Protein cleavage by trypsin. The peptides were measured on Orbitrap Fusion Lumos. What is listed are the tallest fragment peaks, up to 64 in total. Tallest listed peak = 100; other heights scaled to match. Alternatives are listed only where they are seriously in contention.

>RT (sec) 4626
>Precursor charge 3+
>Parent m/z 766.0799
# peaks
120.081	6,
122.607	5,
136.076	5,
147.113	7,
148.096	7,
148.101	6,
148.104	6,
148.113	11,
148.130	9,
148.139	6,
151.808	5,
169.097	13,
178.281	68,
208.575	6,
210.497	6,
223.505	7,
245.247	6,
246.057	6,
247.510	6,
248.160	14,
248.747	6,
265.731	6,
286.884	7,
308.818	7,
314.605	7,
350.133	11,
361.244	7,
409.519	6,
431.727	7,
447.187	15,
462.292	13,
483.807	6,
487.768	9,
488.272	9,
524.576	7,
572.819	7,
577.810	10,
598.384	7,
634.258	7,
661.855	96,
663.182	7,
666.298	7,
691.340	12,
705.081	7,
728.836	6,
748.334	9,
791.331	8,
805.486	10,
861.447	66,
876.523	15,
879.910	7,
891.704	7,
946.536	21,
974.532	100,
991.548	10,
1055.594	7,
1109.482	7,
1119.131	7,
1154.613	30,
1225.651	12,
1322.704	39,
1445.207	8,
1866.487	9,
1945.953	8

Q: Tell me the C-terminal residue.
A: K, lysine.

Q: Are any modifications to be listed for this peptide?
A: The answer is no.

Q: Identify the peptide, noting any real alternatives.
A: RYIEELGLPAYDAMVLTLTK, almost certain, 99%

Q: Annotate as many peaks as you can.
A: imm Y (136.08), y1 (147.11), int. PA (169.10), y2 (248.16), int. AYD (350.13), y3 (361.24), int. PAYD (447.19), y4 (462.29), b8++ (487.77), b8++ isotope (488.27), y10++ (577.81), y12++ (661.86), b5 (691.34), y7 (805.49), b7 (861.45), y8 (876.52), a8 (946.54), b8 (974.53), y9 (991.55), y10 (1154.61), y11 (1225.65), y12 (1322.70)

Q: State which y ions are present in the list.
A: y1, y2, y3, y4, y7, y8, y9, y10, y11 and y12.

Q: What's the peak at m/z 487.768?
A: The signal at m/z 487.768 is annotated b8++: the first 8 residues (RYIEELGL), charge 2+.

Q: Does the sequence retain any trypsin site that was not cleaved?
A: Cleavage was missed after R1, for a total of 1.